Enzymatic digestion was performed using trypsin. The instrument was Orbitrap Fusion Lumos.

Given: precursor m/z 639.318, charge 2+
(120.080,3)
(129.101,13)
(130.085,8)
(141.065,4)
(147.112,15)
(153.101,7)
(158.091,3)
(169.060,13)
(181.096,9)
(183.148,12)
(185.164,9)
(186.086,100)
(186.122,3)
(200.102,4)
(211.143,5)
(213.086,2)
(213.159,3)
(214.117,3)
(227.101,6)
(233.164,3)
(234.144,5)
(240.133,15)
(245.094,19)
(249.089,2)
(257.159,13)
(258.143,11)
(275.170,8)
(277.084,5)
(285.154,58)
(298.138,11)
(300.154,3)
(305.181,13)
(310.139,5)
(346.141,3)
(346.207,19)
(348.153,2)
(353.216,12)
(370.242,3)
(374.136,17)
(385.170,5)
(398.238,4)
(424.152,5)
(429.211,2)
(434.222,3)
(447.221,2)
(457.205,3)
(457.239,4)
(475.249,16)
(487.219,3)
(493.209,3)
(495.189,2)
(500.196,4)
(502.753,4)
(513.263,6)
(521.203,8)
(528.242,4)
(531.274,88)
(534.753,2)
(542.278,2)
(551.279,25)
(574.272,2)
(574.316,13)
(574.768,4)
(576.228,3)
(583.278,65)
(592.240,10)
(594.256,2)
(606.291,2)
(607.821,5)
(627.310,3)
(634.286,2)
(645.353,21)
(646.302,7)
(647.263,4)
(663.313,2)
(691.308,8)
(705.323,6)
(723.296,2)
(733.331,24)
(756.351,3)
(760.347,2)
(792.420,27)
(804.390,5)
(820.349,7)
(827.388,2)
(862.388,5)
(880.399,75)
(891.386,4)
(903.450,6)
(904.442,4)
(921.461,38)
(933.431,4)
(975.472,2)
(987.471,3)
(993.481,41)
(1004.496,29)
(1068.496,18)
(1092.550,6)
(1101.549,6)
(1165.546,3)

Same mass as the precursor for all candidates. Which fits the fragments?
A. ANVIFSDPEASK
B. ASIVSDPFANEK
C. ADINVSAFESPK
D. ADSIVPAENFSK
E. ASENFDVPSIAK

Which one? A, ANVIFSDPEASK. Number of matched b and y ions: 13 for A, 1 for B, 3 for C, 2 for D and 1 for E.

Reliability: confident
Fragment assignments: 120.080 = imm. F, 129.101 = y_1-H2O, 130.085 = y_1-NH3, 147.112 = y_1, 158.091 = a_2, 169.060 = b_2-NH3, 185.164 = int(VI-CO), 186.086 = b_2, 186.122 = int(NV-CO), 213.086 = int(DP), 213.159 = int(VI), 214.117 = int(NV), 227.101 = int(PE), 234.144 = y_2, 257.159 = a_3, 285.154 = b_3, 298.138 = int(PEA), 305.181 = y_3, 370.242 = a_4, 385.170 = int(PEAS), 398.238 = b_4, 434.222 = y_4, 513.263 = y_5-H2O, 531.274 = y_5, 646.302 = y_6, 733.331 = y_7, 827.388 = b_8-NH3, 862.388 = y_8-H2O, 880.399 = y_8, 975.472 = y_9-H2O, 993.481 = y_9, 1092.550 = y_10